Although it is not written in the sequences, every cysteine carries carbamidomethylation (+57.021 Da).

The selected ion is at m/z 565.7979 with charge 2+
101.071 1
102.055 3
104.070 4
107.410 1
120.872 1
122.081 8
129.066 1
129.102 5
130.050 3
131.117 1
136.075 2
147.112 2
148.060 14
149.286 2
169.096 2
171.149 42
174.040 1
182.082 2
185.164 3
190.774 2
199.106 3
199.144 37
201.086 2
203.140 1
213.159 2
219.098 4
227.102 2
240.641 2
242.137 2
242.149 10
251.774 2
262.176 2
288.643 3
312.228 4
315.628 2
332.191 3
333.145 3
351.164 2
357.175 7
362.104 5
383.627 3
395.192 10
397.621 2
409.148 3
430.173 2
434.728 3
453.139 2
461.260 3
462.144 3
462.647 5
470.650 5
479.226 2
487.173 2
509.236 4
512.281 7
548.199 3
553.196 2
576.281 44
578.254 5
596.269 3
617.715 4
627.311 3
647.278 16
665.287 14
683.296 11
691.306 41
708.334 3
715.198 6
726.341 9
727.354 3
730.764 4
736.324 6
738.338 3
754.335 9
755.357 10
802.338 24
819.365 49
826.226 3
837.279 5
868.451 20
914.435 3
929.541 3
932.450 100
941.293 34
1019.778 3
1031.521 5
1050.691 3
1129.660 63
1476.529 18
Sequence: VVIQDPM(+15.99)GQK
ID confidence: firm
PTMs: oxidation on M7
Formula: C48H83N13O16S
Precursor mass error: +1.0 ppm
Share of listed intensity explained: 53%
Residues the ladder does not order: G8-Q9
Assignments: 147.112 y1, 332.191 y3, 479.226 y4, 576.281 y5, 288.643 y5 2+, 691.306 y6, 819.365 y7, 932.450 y8, 1031.521 y9, 199.144 b2, 312.228 b3, 129.102 y1-H2O, 512.281 y5-CH4SO, 627.311 y6-CH4SO, 802.338 y7-NH3, 868.451 y8-CH4SO, 914.435 y8-H2O, 171.149 a2, 185.164 int(VI-CO), 213.159 int(VI), 242.149 int(IQ), 357.175 int(IQD), 430.173 int(PM(+15.99)GQ), 101.071 imm. Q

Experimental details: The biological source of the sample is Homo sapiens. Immunopeptidomics of the Jurkat T-cell leukemia line, in which HLA class I peptides were isolated after cell lysis with different detergents at concentrations above or below their critical micelle concentration. The data serve to test a computational pipeline that refines peptide-spectrum assignment using the HLA allele binding specificities of the cell line. The sample: strain: Jurkat; material: cells; health: T-cell acute lymphoblastic leukemia; treatment: lysis with sodium deoxycholate; dose: 0.25% (w/v); extract: HLA class I immunoprecipitation (W6/32); fraction: pooled even fractions. These are peptides measured without any protease digest. Run on Orbitrap Fusion Lumos.